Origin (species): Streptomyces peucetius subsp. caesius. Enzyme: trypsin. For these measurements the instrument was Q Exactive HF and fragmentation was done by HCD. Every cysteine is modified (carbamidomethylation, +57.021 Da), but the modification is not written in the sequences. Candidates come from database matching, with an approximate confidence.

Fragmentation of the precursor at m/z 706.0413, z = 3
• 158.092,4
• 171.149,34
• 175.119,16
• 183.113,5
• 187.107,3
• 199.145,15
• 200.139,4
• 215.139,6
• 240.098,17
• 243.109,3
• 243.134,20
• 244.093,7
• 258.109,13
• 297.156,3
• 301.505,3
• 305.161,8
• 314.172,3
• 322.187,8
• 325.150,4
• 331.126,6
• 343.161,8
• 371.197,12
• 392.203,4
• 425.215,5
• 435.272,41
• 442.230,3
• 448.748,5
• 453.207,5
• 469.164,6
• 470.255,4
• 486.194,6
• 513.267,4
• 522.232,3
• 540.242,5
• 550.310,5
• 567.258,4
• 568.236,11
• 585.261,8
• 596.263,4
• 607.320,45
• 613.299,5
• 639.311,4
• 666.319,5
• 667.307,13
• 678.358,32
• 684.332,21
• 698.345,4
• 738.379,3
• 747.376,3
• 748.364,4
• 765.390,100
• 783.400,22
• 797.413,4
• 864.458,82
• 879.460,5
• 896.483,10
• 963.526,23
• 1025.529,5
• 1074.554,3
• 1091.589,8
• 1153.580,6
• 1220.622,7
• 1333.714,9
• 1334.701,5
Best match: VVDGAGNAVLEQVVSAGDIFR
ID confidence: high
Bonds covered: 17 of 20
Neutral mass: 2115.102 Da
Residues whose order the peaks leave open: G6-N7, G17-D18
Peak assignments: y1-NH3 = 158.092; a2 = 171.149; y1 = 175.119; int VS = 187.107; b2 = 199.145; int LE-CO = 215.139; int EQ-H2O = 240.098; int AGN = 243.109; int LE = 243.134; int DGA = 244.093; int EQ = 258.109; y2-NH3 = 305.161; b3 = 314.172; y2 = 322.187; int SAGD = 331.126; int VDGA = 343.161; b4 = 371.197; y3 = 435.272; b5 = 442.230; b7-NH3 = 596.263; y5 = 607.320; b7 = 613.299; b8-H2O = 666.319; b8-NH3 = 667.307; y6 = 678.358; b8 = 684.332; y7-H2O = 747.376; y7-NH3 = 748.364; y7 = 765.390; b9 = 783.400; y8 = 864.458; b10-NH3 = 879.460; b10 = 896.483; y9 = 963.526; b11 = 1025.529; y10-NH3 = 1074.554; y10 = 1091.589; b12 = 1153.580; y11 = 1220.622; y12 = 1333.714; b14-NH3 = 1334.701